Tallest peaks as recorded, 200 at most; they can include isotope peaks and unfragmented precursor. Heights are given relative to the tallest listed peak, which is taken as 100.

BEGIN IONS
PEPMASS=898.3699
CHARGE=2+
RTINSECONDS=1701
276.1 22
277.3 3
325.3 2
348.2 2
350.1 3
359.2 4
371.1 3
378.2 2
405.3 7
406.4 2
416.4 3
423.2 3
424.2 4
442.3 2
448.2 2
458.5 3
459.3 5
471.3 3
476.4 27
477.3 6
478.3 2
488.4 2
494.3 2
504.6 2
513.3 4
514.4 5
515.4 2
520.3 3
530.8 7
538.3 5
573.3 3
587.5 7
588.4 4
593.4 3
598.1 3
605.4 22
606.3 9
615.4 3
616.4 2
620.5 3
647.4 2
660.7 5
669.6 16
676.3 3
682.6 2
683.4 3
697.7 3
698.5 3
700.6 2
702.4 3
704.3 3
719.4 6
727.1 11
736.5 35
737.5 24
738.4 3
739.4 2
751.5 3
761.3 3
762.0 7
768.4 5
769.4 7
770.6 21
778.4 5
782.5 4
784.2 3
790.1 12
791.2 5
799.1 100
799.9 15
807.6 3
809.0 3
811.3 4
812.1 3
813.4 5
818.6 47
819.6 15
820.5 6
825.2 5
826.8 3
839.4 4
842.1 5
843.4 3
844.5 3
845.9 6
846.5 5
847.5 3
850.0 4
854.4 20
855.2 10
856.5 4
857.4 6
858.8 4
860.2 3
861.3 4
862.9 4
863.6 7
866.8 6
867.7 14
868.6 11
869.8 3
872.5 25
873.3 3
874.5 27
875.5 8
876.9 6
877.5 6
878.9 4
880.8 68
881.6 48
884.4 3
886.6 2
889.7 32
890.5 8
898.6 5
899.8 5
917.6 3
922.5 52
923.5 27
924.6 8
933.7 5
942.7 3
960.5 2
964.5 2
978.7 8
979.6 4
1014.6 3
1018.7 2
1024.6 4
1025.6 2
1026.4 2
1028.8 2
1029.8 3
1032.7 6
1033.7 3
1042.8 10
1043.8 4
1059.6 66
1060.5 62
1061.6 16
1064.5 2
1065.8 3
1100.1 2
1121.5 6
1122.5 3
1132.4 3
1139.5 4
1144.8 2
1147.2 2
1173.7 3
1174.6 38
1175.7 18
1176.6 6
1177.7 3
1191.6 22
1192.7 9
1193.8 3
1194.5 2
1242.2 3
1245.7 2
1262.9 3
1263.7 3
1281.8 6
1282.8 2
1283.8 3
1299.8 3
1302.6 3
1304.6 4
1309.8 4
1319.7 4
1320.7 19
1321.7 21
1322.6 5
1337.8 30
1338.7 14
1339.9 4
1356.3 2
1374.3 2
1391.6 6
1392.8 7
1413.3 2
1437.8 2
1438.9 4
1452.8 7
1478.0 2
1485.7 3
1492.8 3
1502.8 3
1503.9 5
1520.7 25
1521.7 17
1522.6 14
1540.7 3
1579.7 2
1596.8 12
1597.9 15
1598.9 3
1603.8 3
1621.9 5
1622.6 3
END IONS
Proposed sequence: AQGSDYDHWMEAETR
Assignment confidence: high
Calculated monoisotopic mass: 1794.7268 Da
Mass error: -0.8 ppm
Bonds covered: 12 of 14
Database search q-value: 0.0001
Protein: tRNA/rRNA methyltransferase SpoU type domain-containing protein (Tb09.211.3800, Q38DC9)
Protein's organism: Trypanosoma brucei
Precursor neutral mass: 1794.725 Da
Residues the ladder does not order: A1-Q2, T14-R15
Labelled peaks: y3 (405.3); y4 (476.4); y5 (605.4); y6 (736.5); y7 (922.5); y8 (1059.6); y9 (1174.6); y10 (1337.8); y10++ (669.6); y11 (1452.8); y11++ (727.1); y12++ (770.6); y13 (1596.8); y13++ (799.1); b5 (459.3); b8 (874.5); b10 (1191.6); b11 (1320.7); b12 (1391.6); b13 (1520.7); y10-H2O (1319.7); y13-NH3 (1579.7); y13-H2O++ (790.1); b5-NH3 (442.3); b8-H2O (856.5); b8-NH3 (857.4); b11-H2O (1302.6); precursor-H2O++ (889.7); y3 iso1 (406.4); y4 iso1 (477.3); y5 iso1 (606.3); b8 iso1 (875.5); y7 iso1 (923.5); y9 iso1 (1175.7); b10 iso1 (1192.7); y10 iso1 (1338.7)

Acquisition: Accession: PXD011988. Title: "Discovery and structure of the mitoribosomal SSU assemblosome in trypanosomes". The sample was prepared from Trypanosoma brucei brucei TREU927. Peptides were generated by digestion with trypsin. Spectra from LTQ Orbitrap Elite. The fragment scans are low resolution (about ±0.5 m/z).